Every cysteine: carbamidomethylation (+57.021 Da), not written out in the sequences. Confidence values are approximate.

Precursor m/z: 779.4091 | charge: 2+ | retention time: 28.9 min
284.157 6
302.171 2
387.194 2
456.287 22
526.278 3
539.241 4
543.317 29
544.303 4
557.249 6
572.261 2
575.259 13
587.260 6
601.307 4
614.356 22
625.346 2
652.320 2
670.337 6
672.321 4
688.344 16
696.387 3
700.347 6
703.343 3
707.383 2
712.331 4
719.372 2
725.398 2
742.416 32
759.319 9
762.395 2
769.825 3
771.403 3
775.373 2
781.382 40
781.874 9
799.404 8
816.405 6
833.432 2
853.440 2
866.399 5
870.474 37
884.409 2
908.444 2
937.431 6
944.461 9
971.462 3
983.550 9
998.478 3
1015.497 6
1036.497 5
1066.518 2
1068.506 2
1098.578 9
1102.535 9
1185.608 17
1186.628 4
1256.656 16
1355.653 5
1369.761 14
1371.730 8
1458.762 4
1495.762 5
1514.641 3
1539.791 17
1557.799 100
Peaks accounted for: y(4) 456.287, y(5) +S 543.317, y(6) +A 614.356, y(7) +Q 742.416, y(8) +Q 870.474, y(9) +I 983.550, y(10) +D 1098.578, y(11) +S 1185.608, y(12) +A 1256.656, y(13) +L 1369.761, b(3) +TSL 302.171, b(6) +ASD 575.259, b(7) +I 688.344, b(8) +Q 816.405, b(9) +Q 944.461, b(10) +A 1015.497, b(11) +S 1102.535, y(7)-NH3 725.398, y(8)-NH3 853.440, b(3)-H2O 284.157, b(6)-H2O 557.249, b(7)-H2O 670.337, b(10)-NH3 998.478
Interpretation: TSLASDIQQASPLAR
Posterior probability: 99%
Modifications: none
Explained intensity: 49%
Backbone bonds with an ion: 10 of 14
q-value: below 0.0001
Protein match: Uncharacterized protein (PDIGIT_LOCUS10396, A0A9W4ULX9)
Taxon: Periconia digitata

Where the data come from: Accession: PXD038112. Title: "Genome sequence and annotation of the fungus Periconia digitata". The sample was obtained from Periconia digitata. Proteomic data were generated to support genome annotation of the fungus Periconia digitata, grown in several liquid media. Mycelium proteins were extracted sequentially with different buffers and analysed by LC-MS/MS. Recorded for this sample: strain: Y3 (CNCM I-4278); material: mycelium. The proteins were cleaved with trypsin. Instrument for these spectra: timsTOF Pro.